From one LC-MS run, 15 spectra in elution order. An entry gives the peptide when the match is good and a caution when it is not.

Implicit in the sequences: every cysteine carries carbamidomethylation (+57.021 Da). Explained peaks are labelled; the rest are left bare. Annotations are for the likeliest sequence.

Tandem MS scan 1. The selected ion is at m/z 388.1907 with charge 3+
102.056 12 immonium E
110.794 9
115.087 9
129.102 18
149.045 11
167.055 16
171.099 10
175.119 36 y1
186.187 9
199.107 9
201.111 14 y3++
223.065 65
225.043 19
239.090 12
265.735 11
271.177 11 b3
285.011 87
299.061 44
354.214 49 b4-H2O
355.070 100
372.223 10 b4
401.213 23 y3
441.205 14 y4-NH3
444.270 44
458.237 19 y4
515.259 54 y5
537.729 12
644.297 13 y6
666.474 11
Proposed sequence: KAATM[Oxidation]EGGPER, probability 99%
Formula: C46H79N15O18S
Bond coverage: 7 of 10
Residues whose order the peaks leave open: K1-A3, P9-E10

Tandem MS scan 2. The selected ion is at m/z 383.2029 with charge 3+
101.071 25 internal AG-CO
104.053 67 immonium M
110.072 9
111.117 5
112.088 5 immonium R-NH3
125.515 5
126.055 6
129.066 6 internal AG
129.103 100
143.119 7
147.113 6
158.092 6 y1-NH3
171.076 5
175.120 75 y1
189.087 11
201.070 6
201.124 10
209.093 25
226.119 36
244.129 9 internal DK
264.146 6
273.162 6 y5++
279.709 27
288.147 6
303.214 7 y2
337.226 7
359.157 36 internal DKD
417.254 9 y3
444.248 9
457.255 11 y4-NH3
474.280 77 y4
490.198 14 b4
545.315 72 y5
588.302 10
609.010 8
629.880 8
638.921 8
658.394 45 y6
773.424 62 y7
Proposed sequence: MDKDIAGNKR, probability 99%
Formula: C46H82N16O16S
Bond coverage: 7 of 9
Residues whose order the peaks leave open: M1-K3

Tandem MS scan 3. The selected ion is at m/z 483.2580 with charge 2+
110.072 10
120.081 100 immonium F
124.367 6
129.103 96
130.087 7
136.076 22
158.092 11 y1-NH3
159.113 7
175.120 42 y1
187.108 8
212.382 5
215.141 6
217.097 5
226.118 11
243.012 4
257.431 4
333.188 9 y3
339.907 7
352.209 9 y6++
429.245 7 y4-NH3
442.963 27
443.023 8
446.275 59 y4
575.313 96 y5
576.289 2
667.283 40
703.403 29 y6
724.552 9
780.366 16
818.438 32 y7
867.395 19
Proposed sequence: FDKELSAR, probability 99%
Formula: C42H68N12O14
Bond coverage: 6 of 7
Residues whose order the peaks leave open: S6-A7

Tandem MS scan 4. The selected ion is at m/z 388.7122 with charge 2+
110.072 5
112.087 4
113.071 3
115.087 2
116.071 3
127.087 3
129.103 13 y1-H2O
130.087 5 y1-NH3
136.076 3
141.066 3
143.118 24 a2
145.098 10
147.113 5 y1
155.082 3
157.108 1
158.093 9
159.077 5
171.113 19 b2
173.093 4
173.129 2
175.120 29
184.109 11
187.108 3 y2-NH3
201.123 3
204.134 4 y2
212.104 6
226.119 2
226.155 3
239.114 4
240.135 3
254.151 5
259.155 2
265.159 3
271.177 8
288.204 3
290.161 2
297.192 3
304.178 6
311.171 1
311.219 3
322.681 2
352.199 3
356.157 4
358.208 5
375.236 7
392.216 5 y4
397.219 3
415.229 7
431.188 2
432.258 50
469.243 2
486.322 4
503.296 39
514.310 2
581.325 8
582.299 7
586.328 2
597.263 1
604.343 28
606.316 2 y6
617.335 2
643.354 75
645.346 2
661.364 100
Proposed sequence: GLDVTSGK, probability 90%
Formula: C32H57N9O13
Bond coverage: 4 of 7
Residues whose order the peaks leave open: G1-L2, D3-V4, T5-S6
Further peaks fit a co-eluting peptide: IGTAGSLR/2 at m/z 387.73, with y1 175.12, y2 288.20, y3 375.24, y4 432.26, y5 503.30, y6 604.34, y7 661.36

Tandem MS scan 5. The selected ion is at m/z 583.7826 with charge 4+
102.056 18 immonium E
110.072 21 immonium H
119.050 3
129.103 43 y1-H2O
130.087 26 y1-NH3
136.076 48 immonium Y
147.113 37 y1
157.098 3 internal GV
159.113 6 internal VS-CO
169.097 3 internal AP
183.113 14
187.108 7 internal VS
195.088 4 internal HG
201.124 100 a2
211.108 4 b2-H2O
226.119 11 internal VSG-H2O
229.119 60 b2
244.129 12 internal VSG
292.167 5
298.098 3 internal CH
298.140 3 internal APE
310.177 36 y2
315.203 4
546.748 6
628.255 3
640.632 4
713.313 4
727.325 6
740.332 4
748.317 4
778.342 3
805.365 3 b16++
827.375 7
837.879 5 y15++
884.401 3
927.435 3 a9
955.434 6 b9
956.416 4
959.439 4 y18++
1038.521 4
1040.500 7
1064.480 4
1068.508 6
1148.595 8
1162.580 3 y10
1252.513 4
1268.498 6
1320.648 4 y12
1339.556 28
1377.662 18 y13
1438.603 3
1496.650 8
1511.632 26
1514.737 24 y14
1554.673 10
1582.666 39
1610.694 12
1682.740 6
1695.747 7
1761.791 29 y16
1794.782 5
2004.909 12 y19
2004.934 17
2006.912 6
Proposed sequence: VEVSGVSCHGSAPERGDNAIYK, probability 99%
Formula: C97H154N30O35S
Bond coverage: 12 of 21
Residues whose order the peaks leave open: V1-E2, G5-V6, S11-A12, P13-G16, D17-I20

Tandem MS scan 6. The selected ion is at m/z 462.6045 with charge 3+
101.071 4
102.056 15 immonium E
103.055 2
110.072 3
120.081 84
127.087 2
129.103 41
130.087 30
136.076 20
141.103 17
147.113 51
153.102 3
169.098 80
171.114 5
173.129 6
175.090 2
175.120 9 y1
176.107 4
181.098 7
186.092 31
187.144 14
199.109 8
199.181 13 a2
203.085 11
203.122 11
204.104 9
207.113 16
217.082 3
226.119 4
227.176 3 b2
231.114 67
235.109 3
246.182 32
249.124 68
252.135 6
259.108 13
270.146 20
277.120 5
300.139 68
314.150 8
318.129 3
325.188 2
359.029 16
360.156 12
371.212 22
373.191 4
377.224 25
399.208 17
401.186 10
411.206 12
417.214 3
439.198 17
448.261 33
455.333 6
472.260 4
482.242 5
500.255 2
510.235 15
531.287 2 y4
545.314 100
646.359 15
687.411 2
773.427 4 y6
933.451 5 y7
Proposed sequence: LIIICNKENLR, probability 90%
Formula: C60H108N18O17S
Bond coverage: 5 of 10
Residues whose order the peaks leave open: N6-K7, E8-L10

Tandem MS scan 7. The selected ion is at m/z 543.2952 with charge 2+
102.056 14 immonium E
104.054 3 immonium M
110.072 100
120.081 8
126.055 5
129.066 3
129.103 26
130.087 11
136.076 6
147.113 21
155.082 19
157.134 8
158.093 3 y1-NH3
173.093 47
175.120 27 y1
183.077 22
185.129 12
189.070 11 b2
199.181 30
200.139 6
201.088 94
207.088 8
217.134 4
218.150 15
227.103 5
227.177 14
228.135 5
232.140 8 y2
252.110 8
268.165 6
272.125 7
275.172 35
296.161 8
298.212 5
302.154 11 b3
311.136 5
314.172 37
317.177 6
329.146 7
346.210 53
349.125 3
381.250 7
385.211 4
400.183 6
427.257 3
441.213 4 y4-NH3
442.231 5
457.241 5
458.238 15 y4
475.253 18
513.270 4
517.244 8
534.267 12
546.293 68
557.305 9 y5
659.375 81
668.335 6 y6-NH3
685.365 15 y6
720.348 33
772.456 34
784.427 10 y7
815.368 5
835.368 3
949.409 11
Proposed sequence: MGLVQVPEGR, probability 90%
Formula: C46H80N14O14S
Bond coverage: 7 of 9
Residues whose order the peaks leave open: M1-G2, P7-E8
Further peaks fit a co-eluting peptide: EALIIAEAGAK/2 at m/z 543.32, with y1 147.11, b2 201.09, y2 218.15, y3 275.17, b3 314.17, y4 346.21, b4 427.26, y5 475.25, y6 546.29, y7 659.38, y8 772.46

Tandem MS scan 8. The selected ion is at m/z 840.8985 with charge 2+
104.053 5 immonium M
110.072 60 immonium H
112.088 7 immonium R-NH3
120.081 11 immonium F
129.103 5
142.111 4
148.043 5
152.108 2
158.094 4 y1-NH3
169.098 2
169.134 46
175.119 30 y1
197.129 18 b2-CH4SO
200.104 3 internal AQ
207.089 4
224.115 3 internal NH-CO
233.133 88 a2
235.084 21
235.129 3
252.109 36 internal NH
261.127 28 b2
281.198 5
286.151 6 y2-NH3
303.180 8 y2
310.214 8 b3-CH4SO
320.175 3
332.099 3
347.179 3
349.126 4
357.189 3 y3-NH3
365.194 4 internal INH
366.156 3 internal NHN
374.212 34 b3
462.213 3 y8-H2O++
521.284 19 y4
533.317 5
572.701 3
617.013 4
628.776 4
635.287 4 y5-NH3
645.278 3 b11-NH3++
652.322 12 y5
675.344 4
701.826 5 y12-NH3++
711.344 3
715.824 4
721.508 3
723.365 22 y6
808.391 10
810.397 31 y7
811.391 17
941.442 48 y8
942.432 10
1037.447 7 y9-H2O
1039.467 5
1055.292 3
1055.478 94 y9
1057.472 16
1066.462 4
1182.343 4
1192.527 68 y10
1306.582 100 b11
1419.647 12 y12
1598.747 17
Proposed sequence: M[Oxidation]IINHNMSAMFAQR picked at isotope +1, probability 90%
Formula: C70H114N22O20S3
Bond coverage: 12 of 13
Residues whose order the peaks leave open: M1-I2

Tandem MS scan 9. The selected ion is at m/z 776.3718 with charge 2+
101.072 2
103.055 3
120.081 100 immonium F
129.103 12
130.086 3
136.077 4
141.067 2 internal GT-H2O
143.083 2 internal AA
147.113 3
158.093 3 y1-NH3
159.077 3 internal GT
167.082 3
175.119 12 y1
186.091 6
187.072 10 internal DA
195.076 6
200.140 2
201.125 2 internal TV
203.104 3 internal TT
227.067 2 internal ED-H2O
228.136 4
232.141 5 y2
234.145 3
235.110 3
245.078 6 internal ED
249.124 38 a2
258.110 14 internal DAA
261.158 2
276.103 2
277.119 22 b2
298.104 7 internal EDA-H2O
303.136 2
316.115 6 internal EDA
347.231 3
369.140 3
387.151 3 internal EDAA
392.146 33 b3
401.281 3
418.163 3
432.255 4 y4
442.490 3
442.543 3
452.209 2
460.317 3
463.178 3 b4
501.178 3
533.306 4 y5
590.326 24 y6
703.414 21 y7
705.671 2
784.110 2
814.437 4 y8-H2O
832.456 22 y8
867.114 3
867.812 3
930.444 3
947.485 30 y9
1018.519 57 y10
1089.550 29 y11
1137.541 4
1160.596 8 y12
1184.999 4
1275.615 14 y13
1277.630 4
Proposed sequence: FEDAAADELGTTVGR, probability 99%
Formula: C65H102N18O26
Bond coverage: 12 of 14
Residues whose order the peaks leave open: F1-E2, T12-V13

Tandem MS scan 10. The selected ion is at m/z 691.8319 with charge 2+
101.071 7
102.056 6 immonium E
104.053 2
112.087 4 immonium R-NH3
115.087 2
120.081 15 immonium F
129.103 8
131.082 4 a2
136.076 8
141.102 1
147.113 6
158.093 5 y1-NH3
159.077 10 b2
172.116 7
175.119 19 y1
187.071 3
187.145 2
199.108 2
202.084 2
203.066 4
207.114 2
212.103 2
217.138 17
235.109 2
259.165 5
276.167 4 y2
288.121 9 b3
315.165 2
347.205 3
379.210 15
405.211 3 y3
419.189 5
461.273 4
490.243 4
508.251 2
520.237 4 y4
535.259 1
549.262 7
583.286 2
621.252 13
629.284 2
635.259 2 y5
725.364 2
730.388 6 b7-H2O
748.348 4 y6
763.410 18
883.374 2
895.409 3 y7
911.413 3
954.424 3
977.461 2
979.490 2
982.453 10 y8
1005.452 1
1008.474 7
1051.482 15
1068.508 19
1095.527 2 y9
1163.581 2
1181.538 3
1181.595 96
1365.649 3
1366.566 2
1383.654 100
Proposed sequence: TGEISFLDDETR, probability 90%
Formula: C58H91N15O24
Bond coverage: 10 of 11
Residues whose order the peaks leave open: T1-G2

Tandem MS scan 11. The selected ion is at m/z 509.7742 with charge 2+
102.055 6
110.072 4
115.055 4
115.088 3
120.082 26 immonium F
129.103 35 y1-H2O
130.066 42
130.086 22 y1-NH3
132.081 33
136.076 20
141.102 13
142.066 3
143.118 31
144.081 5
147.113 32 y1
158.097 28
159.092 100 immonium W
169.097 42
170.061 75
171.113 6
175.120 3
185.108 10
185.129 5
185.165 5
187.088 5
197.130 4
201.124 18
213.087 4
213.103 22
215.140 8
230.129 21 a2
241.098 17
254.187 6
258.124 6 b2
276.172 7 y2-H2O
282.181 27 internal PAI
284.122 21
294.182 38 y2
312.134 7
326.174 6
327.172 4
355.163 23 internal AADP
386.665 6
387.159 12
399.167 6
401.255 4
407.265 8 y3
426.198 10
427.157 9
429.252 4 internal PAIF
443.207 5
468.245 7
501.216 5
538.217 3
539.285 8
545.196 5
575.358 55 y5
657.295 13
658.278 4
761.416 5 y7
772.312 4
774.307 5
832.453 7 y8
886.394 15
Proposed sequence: WAADPAIFK, probability 99%
Formula: C50H71N11O12
Bond coverage: 6 of 8
Residues whose order the peaks leave open: A3-D4, P5-A6

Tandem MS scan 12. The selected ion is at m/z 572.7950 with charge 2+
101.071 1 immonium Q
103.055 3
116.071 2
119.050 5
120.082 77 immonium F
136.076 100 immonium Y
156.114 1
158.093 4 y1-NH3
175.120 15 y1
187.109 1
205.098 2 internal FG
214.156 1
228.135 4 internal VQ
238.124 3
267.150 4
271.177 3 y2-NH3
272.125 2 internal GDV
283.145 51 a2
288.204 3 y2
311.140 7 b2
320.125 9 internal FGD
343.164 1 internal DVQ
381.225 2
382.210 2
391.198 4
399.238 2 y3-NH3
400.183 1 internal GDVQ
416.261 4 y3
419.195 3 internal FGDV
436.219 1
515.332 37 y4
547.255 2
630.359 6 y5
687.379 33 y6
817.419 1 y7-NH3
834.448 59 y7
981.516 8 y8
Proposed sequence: YFFGDVQIR, probability 99%
Formula: C55H77N13O14
Bond coverage: 8 of 8
Residues whose order the peaks leave open: none

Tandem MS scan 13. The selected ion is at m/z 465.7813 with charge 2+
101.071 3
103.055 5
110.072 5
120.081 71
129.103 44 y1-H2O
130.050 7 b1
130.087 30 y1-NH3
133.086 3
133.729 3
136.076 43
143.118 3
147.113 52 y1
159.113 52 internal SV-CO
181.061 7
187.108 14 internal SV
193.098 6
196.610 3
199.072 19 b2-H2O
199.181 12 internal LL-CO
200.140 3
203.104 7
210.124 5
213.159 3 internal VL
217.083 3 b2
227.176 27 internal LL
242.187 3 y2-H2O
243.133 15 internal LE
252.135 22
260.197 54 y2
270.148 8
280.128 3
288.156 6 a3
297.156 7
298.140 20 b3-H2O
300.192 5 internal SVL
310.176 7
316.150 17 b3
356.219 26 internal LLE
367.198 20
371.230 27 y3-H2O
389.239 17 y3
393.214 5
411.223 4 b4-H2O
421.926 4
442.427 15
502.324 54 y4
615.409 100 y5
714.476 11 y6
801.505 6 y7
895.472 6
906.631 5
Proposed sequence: [Acetyl]-SSVLLEIK, probability 99%
Formula: C42H75N9O14
Bond coverage: 7 of 7
Residues whose order the peaks leave open: none

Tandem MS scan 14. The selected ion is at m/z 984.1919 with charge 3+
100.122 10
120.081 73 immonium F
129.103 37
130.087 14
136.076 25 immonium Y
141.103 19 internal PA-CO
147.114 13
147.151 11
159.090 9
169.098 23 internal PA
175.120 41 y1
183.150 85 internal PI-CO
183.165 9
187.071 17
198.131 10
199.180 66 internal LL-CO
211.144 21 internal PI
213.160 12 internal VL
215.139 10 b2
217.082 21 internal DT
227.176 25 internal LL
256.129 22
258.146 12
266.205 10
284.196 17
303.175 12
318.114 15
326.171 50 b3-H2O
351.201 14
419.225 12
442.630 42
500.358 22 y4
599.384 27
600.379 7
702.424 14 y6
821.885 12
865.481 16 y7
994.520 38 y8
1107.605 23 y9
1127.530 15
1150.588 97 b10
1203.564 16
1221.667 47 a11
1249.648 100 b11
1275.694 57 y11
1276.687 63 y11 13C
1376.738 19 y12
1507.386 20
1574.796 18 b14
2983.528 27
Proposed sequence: LTEVFREAGFVPIDTPALEYSDVLLR, probability 90%
Formula: C136H212N32O41
Bond coverage: 11 of 25
Residues whose order the peaks leave open: L1-T2, E3-F10, P12-D14, P16-A17, S21-D22, V23-L25

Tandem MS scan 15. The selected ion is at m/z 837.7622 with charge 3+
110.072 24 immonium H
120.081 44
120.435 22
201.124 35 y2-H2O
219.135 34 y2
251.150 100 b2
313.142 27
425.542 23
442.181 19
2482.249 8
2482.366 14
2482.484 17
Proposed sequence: LHAGIEEKEM[Oxidation]LLEDLEQALNSL, probability 60%; or something unlisted, probability 40%

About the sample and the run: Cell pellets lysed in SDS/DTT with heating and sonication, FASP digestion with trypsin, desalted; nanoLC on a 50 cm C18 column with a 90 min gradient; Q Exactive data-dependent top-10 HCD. Recorded for this sample: material: cell pellet. Protease for the digest: trypsin. For these measurements the instrument was Q Exactive.